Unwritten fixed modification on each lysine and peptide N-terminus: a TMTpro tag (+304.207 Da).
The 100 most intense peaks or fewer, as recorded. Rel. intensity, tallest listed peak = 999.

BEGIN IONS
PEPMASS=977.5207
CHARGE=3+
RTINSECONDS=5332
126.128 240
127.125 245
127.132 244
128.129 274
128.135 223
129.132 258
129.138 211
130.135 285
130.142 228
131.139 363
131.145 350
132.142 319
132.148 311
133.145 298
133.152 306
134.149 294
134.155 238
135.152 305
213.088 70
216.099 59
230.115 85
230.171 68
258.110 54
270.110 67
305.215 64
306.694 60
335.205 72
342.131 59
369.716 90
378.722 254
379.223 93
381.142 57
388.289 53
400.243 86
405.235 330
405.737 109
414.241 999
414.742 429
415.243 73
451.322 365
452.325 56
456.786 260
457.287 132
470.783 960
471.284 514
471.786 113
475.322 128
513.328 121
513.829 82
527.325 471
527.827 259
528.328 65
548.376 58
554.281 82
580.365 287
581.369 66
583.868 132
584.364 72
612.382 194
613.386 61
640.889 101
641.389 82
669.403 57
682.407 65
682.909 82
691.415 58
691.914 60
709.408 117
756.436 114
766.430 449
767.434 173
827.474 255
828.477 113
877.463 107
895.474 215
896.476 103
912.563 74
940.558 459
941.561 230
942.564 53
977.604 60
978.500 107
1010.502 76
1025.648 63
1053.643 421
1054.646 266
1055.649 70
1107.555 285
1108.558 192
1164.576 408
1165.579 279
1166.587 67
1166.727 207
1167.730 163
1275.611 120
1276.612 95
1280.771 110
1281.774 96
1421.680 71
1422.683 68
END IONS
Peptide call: GLHGSALIINTQEQGPDEGEEK (prob. 99%)
Mods: only the fixed ones
Elemental formula: C113[13C]14H206N30[15N]4O44
Theoretical neutral mass: 2929.5278 Da
Error: +4.2 ppm
Matched intensity: 94%
Bonds covered: 19 of 21
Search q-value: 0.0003
Species: Mus musculus
Measured neutral mass: 2929.540 Da
Identified fragments:
tag reporter: 126.13
tag reporter: 127.13
tag reporter: 127.13
tag reporter: 128.13
tag reporter: 128.14
tag reporter: 129.13
tag reporter: 129.14
tag reporter: 130.14
tag reporter: 130.14
tag reporter: 131.14
tag reporter: 131.15
tag reporter: 132.14
tag reporter: 132.15
tag reporter: 133.15
tag reporter: 133.15
tag reporter: 134.15
tag reporter: 134.16
tag reporter: 135.15
int(PD): 213.09
int(NT): 216.10
int(TQ): 230.12
int(QE): 258.11
int(GPD): 270.11
whole tag: 305.22
b3++: 306.69
b4++: 335.21
int(PDE): 342.13
b5-H2O++: 369.72
b5++: 378.72
b5++ M+1: 379.22
b6-H2O++: 405.24
b6-H2O++ M+1: 405.74
b6++: 414.24
b6++ M+1: 414.74
b6++ M+2: 415.24
y1: 451.32
y1 M+1: 452.33
b7++: 470.78
b7++ M+1: 471.28
b7++ M+2: 471.79
b2: 475.32
b8++: 527.33
b8++ M+1: 527.83
b8++ M+2: 528.33
y7++: 554.28
y2: 580.37
y2 M+1: 581.37
b9++: 583.87
b9++ M+1: 584.36
b3: 612.38
b3 M+1: 613.39
b10++: 640.89
b10++ M+1: 641.39
b4: 669.40
b11-H2O++: 682.41
b11-H2O++ M+1: 682.91
b11++: 691.42
b11++ M+1: 691.91
y3: 709.41
b5: 756.44
y4: 766.43
y4 M+1: 767.43
b6: 827.47
b6 M+1: 828.48
y5-H2O: 877.46
y5: 895.47
y5 M+1: 896.48
a7: 912.56
b7: 940.56
b7 M+1: 941.56
b7 M+2: 942.56
y6: 1010.50
a8: 1025.65
b8: 1053.64
b8 M+1: 1054.65
b8 M+2: 1055.65
y7: 1107.56
y7 M+1: 1108.56
y8: 1164.58
y8 M+1: 1165.58
y8 M+2: 1166.59
b9: 1166.73
b9 M+1: 1167.73
y9-NH3: 1275.61
y9-NH3 M+1: 1276.61
b10: 1280.77
b10 M+1: 1281.77
y10: 1421.68
y10 M+1: 1422.68

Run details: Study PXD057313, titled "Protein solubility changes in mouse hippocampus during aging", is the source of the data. In terms of species, the sample is from Mus musculus. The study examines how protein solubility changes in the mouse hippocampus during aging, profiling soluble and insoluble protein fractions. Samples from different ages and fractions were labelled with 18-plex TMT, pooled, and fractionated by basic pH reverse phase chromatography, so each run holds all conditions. The sample: run type: fraction series; material: hippocampus; fraction: 40. Peptides were generated by digestion with trypsin. How were the spectra acquired? On Orbitrap Exploris 480, using HCD.